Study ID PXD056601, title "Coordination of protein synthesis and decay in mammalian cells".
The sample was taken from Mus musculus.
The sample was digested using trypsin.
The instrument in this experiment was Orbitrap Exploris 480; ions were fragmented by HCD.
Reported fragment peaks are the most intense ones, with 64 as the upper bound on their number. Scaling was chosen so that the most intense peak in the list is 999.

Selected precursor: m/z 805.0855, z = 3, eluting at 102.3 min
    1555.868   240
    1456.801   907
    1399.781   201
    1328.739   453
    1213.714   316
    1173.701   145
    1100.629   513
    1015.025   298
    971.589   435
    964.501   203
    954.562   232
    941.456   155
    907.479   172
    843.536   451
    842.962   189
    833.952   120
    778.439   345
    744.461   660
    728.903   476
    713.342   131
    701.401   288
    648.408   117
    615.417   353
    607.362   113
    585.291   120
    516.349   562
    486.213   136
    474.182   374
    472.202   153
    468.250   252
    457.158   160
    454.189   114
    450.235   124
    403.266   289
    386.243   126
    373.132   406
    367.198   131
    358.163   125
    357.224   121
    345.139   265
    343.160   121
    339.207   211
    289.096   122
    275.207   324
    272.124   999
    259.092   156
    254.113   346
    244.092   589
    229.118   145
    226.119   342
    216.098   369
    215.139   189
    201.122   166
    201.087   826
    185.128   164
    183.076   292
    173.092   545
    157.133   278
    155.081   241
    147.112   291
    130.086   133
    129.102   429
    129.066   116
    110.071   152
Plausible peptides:
  EAALTNEEVGADLEQVEVLQKK - 0.99
Modifications: none | Elemental formula: C103H173N27O39 | Error: -1.5 ppm | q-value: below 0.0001 | Protein match: Spectrin alpha chain, non-erythrocytic 1 (Sptan1, P16546) | Neutral mass: 2412.235 Da
Ions assigned: int. GA (129.07) | y1-H2O (129.10) | y1-NH3 (130.09) | y1 (147.11) | int. AL-CO (157.13) | a2 (173.09) | b2-H2O (183.08) | int. AL (185.13) | b2 (201.09) | int. EV-CO (201.12) | int. LT (215.14) | int. TN (216.10) | int. EV (229.12) | int. NE (244.09) | b3-H2O (254.11) | int. EE (259.09) | b3 (272.12) | y2 (275.21) | int. VGAD (343.16) | int. TNE (345.14) | int. EEV (358.16) | b4-H2O (367.20) | int. NEE (373.13) | y3-NH3 (386.24) | y3 (403.27) | int. NEEV (472.20) | int. TNEE (474.18) | y4 (516.35) | y10++ (607.36) | y5 (615.42) | y13++ (728.90) | y6 (744.46) | y14++ (778.44) | y15-H2O++ (833.95) | y15++ (842.96) | y7 (843.54) | y16++ (907.48) | y8-NH3 (954.56) | y17++ (964.50) | y8 (971.59) | y18++ (1015.03) | y9 (1100.63) | y10 (1213.71) | y11 (1328.74) | y12 (1399.78) | y13 (1456.80) | y14 (1555.87)